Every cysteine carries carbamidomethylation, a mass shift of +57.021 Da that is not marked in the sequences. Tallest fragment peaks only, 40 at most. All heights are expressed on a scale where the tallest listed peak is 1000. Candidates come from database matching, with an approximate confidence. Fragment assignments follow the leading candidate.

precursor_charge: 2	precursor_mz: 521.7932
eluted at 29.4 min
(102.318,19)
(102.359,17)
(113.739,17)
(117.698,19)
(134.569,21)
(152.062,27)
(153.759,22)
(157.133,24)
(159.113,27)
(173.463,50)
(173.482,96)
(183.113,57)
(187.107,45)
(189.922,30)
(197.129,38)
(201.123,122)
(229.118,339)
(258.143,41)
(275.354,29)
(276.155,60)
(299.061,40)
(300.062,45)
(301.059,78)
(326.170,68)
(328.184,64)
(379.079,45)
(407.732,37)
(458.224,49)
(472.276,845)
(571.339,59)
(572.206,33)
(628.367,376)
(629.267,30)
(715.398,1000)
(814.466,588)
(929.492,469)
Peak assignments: 276.155 = y2 +EK, 472.276 = y4 +PV, 571.339 = y5 +V, 628.367 = y6 +G, 715.398 = y7 +S, 814.466 = y8 +V, 407.732 = y8 2+, 929.492 = y9 +D, 229.118 = b2 +ID, 328.184 = b3 +V, 258.143 = y2-H2O, 201.123 = a2, 159.113 = int(VS-CO), 187.107 = int(VS), 197.129 = int(VP), 326.170 = int(PVE)
Candidate: IDVSGVPVEK (prob. 0.99)
Modifications: none
Elemental formula: C46H79N11O16
Backbone bonds with an ion: 7 of 9
Species: Schizosaccharomyces japonicus
Neutral mass: 1041.572 Da

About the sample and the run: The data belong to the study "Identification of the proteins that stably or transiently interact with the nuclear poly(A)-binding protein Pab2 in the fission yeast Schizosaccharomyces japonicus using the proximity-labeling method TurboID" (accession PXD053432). Sample organism: Schizosaccharomyces japonicus. The protease here was trypsin. Acquired on Orbitrap Fusion with HCD.